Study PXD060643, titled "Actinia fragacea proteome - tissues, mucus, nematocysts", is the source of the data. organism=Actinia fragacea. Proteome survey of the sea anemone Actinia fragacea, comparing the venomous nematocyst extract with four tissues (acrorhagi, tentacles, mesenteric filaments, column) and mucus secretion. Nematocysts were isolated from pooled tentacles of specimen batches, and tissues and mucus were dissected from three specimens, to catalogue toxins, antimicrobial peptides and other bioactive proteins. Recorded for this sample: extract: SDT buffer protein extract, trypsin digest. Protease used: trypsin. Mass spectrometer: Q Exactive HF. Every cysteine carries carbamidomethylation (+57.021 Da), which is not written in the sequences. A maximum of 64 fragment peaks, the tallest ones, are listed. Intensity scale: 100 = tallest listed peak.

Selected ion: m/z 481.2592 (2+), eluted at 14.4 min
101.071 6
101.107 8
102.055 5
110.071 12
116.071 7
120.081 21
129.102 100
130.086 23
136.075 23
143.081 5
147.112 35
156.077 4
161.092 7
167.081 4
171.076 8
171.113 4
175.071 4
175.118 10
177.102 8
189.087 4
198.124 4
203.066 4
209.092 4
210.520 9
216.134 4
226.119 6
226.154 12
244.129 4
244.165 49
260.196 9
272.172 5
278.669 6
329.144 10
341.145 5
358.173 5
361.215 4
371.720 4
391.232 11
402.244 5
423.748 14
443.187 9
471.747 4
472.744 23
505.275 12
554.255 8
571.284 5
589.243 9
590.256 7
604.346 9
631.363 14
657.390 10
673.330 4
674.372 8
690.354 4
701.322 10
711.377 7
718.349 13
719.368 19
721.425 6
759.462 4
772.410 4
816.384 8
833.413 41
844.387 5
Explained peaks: 147.11 = y1+ +K, 244.17 = y2+ +P, 391.23 = y3+ +F, 505.28 = y4+ +N, 604.35 = y5+ +V, 719.37 = y6+ +D, 833.41 = y7+ +N, 358.17 = b3+ +KND, 571.28 = b5+ +VN, 718.35 = b6+ +F, 129.10 = y1-H2O+, 130.09 = y1-NH3+, 226.15 = y2-H2O+, 816.38 = y7-NH3+, 226.12 = b2-NH3+, 341.15 = b3-NH3+, 554.26 = b5-NH3+, 701.32 = b6-NH3+, 101.11 = a1+, 690.35 = a6+, 472.74 = precursor-NH3++, 329.14 = internal NDV, 443.19 = internal NDVN, 120.08 = Imm-F
Sequence: KNDVNFPK, near certain, 99%
PTMs: none | Elemental formula: C43H68N12O13 | Explained intensity: 63% | Cleavages seen: 7 of 7 | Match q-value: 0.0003 | Measured neutral mass: 960.504 Da | Stretches of unproven order: none